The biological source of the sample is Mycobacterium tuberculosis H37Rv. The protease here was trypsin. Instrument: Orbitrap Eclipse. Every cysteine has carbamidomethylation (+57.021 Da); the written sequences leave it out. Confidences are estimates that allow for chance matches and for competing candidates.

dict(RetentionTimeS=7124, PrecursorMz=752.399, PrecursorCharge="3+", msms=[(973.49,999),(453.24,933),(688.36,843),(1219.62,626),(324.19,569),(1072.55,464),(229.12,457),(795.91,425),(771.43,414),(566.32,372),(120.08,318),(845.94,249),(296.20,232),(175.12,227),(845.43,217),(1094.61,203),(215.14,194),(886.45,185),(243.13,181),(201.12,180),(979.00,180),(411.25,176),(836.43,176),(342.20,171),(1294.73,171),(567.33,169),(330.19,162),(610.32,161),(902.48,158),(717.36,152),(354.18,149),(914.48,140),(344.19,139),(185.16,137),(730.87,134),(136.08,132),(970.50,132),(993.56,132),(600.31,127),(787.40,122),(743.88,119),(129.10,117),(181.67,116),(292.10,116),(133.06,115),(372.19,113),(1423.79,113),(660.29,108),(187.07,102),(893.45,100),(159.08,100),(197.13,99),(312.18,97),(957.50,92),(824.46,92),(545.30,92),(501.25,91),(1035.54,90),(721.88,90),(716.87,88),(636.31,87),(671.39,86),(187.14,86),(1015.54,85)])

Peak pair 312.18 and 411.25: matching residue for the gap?
The separation is 99.07, consistent with valine (V) at residue mass 99.07.

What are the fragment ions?
y1 (175.12), y2 (312.18), y3 (411.25), y5 (567.33), y7 (771.43), y8 (886.45), y9 (973.49), y10 (1072.55), y11 (1219.62), y11 2+ (610.32), y13 2+ (688.36), y14 2+ (716.87), y16 2+ (795.91), y17 2+ (845.43), b3 (324.19), b4 (453.24), b5 (566.32), y16-NH3 2+ (787.40), y17-H2O 2+ (836.43), y19-H2O 2+ (957.50), a2 (197.13), a3 (296.20), int. GT (159.08), int. VE-CO (201.12), int. EL-CO (215.14), int. VE (229.12), int. EL (243.13), int. LVE (342.20), imm F (120.08), y14 2+ 13C (717.36)

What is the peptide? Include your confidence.
(pyro)-QLVELVGTGGVFVSDGFGVVHR
Certainty: firm, 99%
Close rivals: nothing close